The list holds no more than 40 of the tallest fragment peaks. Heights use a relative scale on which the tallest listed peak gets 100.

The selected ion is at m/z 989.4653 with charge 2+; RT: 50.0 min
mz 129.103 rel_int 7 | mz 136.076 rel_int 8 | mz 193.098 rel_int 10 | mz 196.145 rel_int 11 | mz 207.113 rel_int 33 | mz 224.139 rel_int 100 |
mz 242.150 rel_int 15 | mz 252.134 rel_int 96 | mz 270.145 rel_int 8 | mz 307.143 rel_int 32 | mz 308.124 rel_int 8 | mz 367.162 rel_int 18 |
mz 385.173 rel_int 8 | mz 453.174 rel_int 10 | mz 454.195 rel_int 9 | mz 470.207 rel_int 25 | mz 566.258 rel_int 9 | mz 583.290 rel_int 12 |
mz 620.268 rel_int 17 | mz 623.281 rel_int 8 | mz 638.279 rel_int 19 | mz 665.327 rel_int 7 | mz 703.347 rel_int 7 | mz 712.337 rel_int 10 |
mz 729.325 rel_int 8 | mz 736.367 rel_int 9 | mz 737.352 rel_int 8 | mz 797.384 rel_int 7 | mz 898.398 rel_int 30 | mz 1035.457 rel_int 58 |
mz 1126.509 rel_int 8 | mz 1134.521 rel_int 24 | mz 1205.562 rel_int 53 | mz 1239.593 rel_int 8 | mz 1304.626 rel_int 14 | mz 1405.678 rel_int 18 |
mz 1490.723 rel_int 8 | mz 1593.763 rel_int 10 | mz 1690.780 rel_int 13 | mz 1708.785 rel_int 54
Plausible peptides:
1. [+42.0106]-NLDSTTVAVHGEEIYC[+57.0215]K (confidence 99%)
Modifications: acetylation on the N-terminus and carbamidomethylation on C16; Chemical formula: C84H132N22O31S; Theoretical neutral mass: 1976.9150 Da; Precursor error: +0.6 ppm; Share of listed intensity explained: 68%; Bond coverage: 12 of 16; Measured neutral mass: 1976.916 Da
Identified fragments:
y1-H2O	129.103
immonium Y	136.076
a2	242.150
b2-H2O	252.134
b2	270.145
y2	307.143
b3-H2O	367.162
b3	385.173
int HGEE	453.174
b4-H2O	454.195
y3	470.207
y4	583.290
y12++	703.347
y5	712.337
y14++	797.384
y7	898.398
y8	1035.457
y9	1134.521
y10	1205.562
y11	1304.626
y12	1405.678
b14-H2O	1490.723
y14	1593.763
y15-H2O	1690.780
y15	1708.785

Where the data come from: Sample species: Homo sapiens. Recorded for this sample: clinical group: histologically normal; time: adult; material: prostate; extract: SDS-PAGE gel protein fractionation; method: gel fractionation, LTQ Orbitrap Elite; fraction: 20. The proteins underwent trypsin digestion. Precursor fragmentation: HCD.